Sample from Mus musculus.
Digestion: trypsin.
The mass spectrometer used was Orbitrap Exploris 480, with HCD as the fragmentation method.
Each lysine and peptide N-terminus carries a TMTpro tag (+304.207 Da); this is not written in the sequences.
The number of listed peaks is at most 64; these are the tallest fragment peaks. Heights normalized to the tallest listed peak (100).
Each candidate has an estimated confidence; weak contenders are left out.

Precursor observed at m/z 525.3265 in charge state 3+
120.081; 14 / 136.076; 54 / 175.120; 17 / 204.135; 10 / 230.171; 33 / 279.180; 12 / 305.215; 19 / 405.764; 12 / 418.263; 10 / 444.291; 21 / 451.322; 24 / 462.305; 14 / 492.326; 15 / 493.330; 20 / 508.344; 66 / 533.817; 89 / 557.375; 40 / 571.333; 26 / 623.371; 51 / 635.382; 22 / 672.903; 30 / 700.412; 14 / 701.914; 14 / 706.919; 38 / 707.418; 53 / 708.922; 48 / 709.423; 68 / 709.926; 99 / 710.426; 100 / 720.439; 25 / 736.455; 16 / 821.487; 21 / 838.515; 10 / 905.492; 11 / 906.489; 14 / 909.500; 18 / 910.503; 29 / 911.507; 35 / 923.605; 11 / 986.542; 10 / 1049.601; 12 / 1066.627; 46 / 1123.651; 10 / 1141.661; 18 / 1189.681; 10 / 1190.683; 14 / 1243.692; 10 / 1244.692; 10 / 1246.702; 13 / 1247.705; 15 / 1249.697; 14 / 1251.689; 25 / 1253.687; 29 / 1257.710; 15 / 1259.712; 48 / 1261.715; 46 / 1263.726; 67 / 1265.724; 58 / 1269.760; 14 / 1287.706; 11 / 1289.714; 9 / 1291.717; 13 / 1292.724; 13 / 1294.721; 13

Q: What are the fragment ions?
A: 451.322 is y1 +K, 508.344 is y2 +G, 623.371 is y3 +D, 736.455 is y4 +L, 838.515 is b4, 1066.627 is b6 +LD, 533.817 is b6++, 1123.651 is b7 +G, 557.375 is b2-NH3, 720.439 is b3-NH3, 821.487 is b4-NH3, 1049.601 is b6-NH3, 136.076 is Imm-Y, 305.215 is intact tag

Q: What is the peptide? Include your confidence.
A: RLYTLDGK (0.98)

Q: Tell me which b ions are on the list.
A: b4, b6 and b7.

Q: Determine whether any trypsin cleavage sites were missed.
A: The sequence shows 1: after R1.

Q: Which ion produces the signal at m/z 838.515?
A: m/z: 838.515 | Ion: b4 | Description: the first 4 residues (RLYT), charge 1+